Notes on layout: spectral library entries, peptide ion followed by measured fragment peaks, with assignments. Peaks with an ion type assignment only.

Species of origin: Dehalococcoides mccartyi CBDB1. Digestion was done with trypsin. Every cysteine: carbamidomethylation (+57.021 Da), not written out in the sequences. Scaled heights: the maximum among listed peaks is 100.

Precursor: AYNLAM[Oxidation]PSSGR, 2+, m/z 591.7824
	503.258	100 y5
	721.331	98 y7
	650.294	50 y6
	349.151	47 b3
	207.113	46 a2
	948.458	35 y9
	657.333	29 y7-CH4SO
	834.415	28 y8
	136.076	21 immonium Y
	235.108	18 b2
	884.460	13 y9-CH4SO
	200.140	12 NL-CO internal
	559.785	11 prec-CH4SO^2
	462.236	11 b4
	586.296	11 y6-CH4SO
	770.416	10 y8-CH4SO
	228.134	9 NL internal
	278.114	8 YN internal
	680.308	7 b6
	533.272	7 b5
	299.171	7 NLA internal
	434.241	6 a4
	516.245	6 b5-NH3
	321.156	5 a3
	446.207	5 NLAM[Oxidation] internal
	616.310	5 b6-CH4SO
	663.283	4 b6-NH3
	931.430	4 y9-NH3
	475.234	3 y9^2 13C
	474.733	3 y9^2
	505.280	3 a5
Assignment confidence: almost certain, 99%